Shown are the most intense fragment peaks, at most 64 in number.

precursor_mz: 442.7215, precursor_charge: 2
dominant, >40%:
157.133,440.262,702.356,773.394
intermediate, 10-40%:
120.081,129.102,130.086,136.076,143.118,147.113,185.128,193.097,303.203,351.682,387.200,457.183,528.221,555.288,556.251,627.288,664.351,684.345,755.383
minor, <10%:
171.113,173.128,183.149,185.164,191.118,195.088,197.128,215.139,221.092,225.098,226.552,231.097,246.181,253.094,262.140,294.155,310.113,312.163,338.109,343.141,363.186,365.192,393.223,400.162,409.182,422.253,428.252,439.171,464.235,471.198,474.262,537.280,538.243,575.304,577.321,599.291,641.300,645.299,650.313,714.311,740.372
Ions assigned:
147.113: y1
262.140: y2
363.186: y3
464.235: y4
577.321: y5
664.351: y6
221.092: b2
129.102: y1-H2O
130.086: y1-NH3
193.097: a2
136.076: Y immonium
Ranking:
1. GYSLTTDK - fairly confident
Chemical formula: C38H61N9O15
Precursor mass error: -0.3 ppm
Intensity explained: 17%
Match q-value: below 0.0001
Precursor neutral mass: 883.428 Da
Cleavage: one end was not made by the enzyme

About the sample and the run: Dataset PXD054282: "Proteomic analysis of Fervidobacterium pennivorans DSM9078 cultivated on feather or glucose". The sample analysed here came from Fervidobacterium pennivorans DSM 9078. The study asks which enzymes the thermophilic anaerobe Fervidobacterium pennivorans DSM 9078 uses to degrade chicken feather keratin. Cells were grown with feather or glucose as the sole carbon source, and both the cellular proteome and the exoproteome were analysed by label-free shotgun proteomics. The digesting enzyme was trypsin. These spectra were measured on Orbitrap Exploris 480.